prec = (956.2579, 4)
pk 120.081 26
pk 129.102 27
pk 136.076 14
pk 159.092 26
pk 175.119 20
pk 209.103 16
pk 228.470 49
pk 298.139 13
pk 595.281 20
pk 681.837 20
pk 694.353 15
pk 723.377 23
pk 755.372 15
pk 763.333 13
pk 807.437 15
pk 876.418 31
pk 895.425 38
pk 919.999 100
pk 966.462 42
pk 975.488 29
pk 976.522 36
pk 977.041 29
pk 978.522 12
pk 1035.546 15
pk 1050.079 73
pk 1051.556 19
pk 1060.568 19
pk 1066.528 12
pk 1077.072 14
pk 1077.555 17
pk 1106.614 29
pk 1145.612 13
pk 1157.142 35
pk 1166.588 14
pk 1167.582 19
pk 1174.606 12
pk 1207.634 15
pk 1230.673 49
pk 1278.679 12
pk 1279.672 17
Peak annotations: y1 +R at 175.12; y17++ at 920.00; y19++ +FL at 1050.08; y20++ +I at 1106.61; y21++ +T at 1157.14; y22++ +F at 1230.67; b2 +AH at 209.10; b7 at 763.33; b8 +L at 876.42; b9 +V at 975.49; b13++ at 681.84; b14++ +F at 755.37; imm. F at 120.08
Possible peptides: {"AHPQEAELVSSNVFTIFLPASVASLVQPMEQGIRR": 0.90}
Elemental formula: C170H273N47O51S
Theoretical neutral mass: 3820.9934 Da
Cleavages seen: 10 of 34
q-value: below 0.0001
Protein: Jerky protein homolog (JRK, O75564)
Residues: 303-337
Species: Homo sapiens

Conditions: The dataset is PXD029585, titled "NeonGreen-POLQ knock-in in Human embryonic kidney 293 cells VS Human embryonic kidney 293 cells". The sample analysed here came from Homo sapiens. Sample details: strain: HEK-293T; material: nuclear extract; extract: mNeonGreen-Trap immunoprecipitation. The sample was digested using trypsin. Mass spectrometer: Orbitrap Exploris 480. Fragmentation method: HCD.